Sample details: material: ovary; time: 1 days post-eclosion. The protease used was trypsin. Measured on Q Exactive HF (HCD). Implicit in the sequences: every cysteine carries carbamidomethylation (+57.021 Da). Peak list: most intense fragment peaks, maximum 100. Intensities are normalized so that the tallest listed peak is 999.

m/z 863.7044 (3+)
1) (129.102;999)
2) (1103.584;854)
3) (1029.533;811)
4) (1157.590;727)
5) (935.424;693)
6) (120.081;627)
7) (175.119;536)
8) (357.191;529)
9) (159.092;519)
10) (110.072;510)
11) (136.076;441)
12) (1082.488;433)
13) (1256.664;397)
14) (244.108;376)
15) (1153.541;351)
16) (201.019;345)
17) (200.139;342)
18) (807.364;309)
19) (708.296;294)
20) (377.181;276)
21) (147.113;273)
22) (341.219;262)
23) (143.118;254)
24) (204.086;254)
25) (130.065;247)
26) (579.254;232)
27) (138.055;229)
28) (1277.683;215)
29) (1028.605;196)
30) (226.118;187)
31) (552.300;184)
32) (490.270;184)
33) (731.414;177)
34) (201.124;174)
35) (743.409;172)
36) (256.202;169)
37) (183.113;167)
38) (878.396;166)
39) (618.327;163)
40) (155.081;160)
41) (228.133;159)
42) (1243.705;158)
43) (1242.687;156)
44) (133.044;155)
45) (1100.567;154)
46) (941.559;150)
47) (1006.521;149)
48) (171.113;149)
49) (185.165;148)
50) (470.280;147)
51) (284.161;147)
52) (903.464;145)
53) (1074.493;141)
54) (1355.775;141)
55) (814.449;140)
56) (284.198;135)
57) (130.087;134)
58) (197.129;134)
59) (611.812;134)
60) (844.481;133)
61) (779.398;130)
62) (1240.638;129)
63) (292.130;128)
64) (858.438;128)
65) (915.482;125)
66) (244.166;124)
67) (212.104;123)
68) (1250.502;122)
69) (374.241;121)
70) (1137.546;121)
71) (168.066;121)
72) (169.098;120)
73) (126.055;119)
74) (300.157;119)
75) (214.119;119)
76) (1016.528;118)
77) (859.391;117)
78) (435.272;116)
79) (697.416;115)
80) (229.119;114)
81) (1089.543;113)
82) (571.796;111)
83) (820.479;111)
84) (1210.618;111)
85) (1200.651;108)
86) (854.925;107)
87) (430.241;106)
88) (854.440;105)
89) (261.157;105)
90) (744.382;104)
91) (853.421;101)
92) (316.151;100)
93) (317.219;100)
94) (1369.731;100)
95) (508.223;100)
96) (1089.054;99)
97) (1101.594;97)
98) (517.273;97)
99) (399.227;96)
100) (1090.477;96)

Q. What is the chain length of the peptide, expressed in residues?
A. Length: 23 residues.

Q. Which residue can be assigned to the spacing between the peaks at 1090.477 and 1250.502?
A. Measured gap 160.025 versus residue mass 160.031: a match to cysteine (C) with carbamidomethylation.

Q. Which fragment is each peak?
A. y9 (935.424) | Imm-F (120.081) | y1 (175.119) | Imm-W (159.092) | y10 (1082.488) | y11 (1153.541) | y7 (807.364) | y6 (708.296) | y3 (377.181) | y5 (579.254) | y8 (878.396) | internal-GAV (228.133) | Imm-C(cam) (133.044) | b11 (1250.502) | internal-AVE (300.157) | y4 (508.223) | b3 (399.227) | b10 (1090.477)

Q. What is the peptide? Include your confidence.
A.
* EIRDQGSCGSCWAFGAVEAMSDR (99%)

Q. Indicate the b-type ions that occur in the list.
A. b3, b10 and b11.